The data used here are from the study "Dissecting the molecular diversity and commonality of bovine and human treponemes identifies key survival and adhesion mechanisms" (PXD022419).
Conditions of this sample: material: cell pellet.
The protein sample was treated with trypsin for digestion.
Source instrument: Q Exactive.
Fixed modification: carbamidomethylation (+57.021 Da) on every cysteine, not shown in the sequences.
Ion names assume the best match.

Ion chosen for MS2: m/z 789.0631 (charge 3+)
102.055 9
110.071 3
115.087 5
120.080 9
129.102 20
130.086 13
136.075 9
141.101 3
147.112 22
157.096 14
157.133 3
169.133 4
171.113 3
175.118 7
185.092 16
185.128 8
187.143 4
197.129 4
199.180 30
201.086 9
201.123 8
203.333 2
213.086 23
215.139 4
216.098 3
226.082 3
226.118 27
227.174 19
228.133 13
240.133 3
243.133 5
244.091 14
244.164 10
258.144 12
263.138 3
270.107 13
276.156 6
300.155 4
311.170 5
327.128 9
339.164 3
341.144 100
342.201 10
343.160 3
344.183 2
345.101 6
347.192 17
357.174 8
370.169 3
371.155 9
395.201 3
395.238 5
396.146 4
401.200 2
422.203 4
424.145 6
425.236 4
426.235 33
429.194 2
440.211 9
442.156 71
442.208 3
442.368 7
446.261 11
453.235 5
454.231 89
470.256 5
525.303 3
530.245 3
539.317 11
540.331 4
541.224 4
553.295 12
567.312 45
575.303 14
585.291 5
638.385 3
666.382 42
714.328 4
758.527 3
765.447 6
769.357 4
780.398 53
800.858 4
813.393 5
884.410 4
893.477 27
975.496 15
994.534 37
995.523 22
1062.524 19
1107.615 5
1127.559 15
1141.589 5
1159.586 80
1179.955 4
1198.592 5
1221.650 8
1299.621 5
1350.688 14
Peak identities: 147.112 [y1 +K] | 276.156 [y2 +E] | 347.192 [y3 +A] | 446.261 [y4 +V] | 575.303 [y5 +E] | 975.496 [y9] | 1062.524 [y10 +S] | 1159.586 [y11 +P] | 800.858 [y16^2] | 226.118 [b2 +PQ] | 341.144 [b3 +D] | 454.231 [b4 +I] | 567.312 [b5 +I] | 666.382 [b6 +V] | 765.447 [b7 +V] | 129.102 [y1-H2O] | 130.086 [y1-NH3] | 258.144 [y2-H2O] | 1141.589 [y11-H2O] | 426.235 [a4] | 539.317 [a5] | 638.385 [a6] | 157.096 [internal PS-CO] | 169.133 [internal VP-CO] | 171.113 [internal VA] | 185.092 [internal PS] | 187.143 [internal TI-CO] | 197.129 [internal VP] | 199.180 [internal II-CO] | 201.086 [internal AE] | 213.086 [internal PD] | 215.139 [internal TI] | 216.098 [internal QD-CO] | 227.174 [internal II] | 243.133 [internal IE] | 244.091 [internal QD] | 270.107 [internal PDG] | 300.155 [internal EVA] | 327.128 [internal PDGG] | 342.201 [internal DII] | 344.183 [internal ETI] | 345.101 [internal DGGD] | 357.174 [internal QDI] | 371.155 [internal PSGE] | 401.200 [internal GETI] | 429.194 [internal EVAE] | 442.156 [internal PDGGD] | 470.256 [internal QDII] | 102.055 [imm. E]
Shortlist:
1) PQDIIVVPDGGDPSGETIEVAEK (prob. 99%)
Chemical formula: C102H165N25O39; Precursor error: -0.9 ppm; Explained intensity: 69%; Cleavages seen: 14 of 22; Protein: ArgE/DapE family peptidase (HMPREF9195_02074, A0AA87TE75); Stretches of unproven order: P1-Q2, P8-D12, G15-I18